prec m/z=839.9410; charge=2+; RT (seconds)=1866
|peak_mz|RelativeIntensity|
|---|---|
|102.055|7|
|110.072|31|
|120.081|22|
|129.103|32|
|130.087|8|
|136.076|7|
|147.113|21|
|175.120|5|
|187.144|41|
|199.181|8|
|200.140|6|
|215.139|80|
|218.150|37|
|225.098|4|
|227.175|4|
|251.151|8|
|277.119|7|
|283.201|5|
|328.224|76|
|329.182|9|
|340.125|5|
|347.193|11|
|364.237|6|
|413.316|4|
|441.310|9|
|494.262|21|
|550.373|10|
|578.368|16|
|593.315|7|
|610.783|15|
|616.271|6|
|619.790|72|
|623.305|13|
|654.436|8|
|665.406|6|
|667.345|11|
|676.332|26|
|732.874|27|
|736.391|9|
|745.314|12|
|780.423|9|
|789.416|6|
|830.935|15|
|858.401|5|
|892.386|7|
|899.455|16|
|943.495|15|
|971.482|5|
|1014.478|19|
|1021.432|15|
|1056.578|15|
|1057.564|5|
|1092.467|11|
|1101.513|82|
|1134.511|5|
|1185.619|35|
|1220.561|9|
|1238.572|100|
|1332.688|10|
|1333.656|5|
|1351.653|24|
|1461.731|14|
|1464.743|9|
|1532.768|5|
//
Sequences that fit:
#1 TLLIHSDYLEFEAK (high)
Modified residues: none | Chemical formula: C78H119N17O24 | Theoretical neutral mass: 1677.8614 Da | Intensity explained: 91% | Taxon: Methanococcus maripaludis | Neutral mass: 1677.867 Da | Order not shown by the fragments: none
Fragment matches:
- 102.055: imm. E
- 110.072: imm. H
- 120.081: imm. F
- 129.103: y(1)-H2O
- 130.087: y(1)-NH3
- 136.076: imm. Y
- 147.113: y(1)
- 187.144: a(2)
- 199.181: internal-LL-CO
- 200.140: y(2)-H2O
- 215.139: b(2)
- 218.150: y(2)
- 225.098: internal-HS
- 227.175: internal-LL
- 251.151: internal-IH
- 277.119: internal-EF
- 328.224: b(3)
- 329.182: y(3)-H2O
- 340.125: internal-HSD
- 347.193: y(3)
- 364.237: internal-LIH
- 413.316: a(4)
- 441.310: b(4)
- 494.262: y(4)
- 550.373: a(5)
- 578.368: b(5)
- 593.315: b(10)++
- 610.783: y(10)-H2O++
- 619.790: y(10)++
- 623.305: y(5)
- 665.406: b(6)
- 676.332: y(11)++
- 732.874: y(12)++
- 736.391: y(6)
- 780.423: b(7)
- 789.416: y(13)++
- 830.935: precursor-H2O++
- 899.455: y(7)
- 943.495: b(8)
- 1014.478: y(8)
- 1056.578: b(9)
- 1101.513: y(9)
- 1185.619: b(10)
- 1220.561: y(10)-H2O
- 1238.572: y(10)
- 1332.688: b(11)
- 1333.656: y(11)-H2O
- 1351.653: y(11)
- 1461.731: b(12)
- 1464.743: y(12)
- 1532.768: b(13)

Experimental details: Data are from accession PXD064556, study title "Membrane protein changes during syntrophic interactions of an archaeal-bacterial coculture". The study covers Nitratidesulfovibrio vulgaris str. Hildenborough and Methanococcus maripaludis S2. Sample conditions: treatment: monoculture; material: whole cells; medium: CCMA medium, anaerobic, 37 °C; time: stationary phase. Protein digestion was performed with trypsin. Spectra were acquired by HCD fragmentation; the instrument was Orbitrap Exploris 480.